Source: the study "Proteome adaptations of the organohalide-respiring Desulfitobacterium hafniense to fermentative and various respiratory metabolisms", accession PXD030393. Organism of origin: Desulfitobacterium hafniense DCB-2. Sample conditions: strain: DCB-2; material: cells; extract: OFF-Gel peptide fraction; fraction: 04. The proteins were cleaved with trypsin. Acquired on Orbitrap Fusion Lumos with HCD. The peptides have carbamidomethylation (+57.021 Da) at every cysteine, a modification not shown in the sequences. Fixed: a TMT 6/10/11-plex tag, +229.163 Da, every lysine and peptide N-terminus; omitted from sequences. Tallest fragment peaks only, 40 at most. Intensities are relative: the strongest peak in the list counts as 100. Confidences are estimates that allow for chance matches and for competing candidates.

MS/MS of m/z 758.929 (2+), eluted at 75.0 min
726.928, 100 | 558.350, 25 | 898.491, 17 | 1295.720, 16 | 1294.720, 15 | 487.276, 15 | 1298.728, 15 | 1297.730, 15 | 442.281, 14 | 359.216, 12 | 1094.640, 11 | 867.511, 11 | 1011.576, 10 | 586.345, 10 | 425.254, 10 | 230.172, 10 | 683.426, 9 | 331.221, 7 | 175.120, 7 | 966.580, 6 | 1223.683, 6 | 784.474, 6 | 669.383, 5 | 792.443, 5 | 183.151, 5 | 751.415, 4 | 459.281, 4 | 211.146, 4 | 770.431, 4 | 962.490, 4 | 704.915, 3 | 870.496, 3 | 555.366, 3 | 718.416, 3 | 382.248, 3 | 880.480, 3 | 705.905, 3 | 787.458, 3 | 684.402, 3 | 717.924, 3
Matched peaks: {"y1+": 175.120, "y4+": 442.281, "y5+": 555.366, "y6+": 683.426, "y7+": 784.474, "b1+": 359.216, "b2+": 487.276, "b3+": 586.345, "b6+": 962.490, "y4-NH3+": 425.254, "y8-CH4SO+": 867.511, "y9-CH4SO+": 966.580, "y10-CH4SO+": 1094.640, "b4-CH4SO+": 669.383, "b5-CH4SO+": 770.431, "b6-CH4SO+": 898.491, "b7-CH4SO+": 1011.576, "a1+": 331.221, "a2+": 459.281, "a3+": 558.350, "p-CH4SO++": 726.928, "tag ion": 230.172}
Sequences that fit:
* EQVM[+15.9949]TQIPLGR (0.99)
Formula: C62[13C]4H114N17[15N]O20S | Calculated mass: 1515.8282 Da | Matched intensity: 73% | Neutral mass: 1515.843 Da | Order not shown by the fragments: P8-G10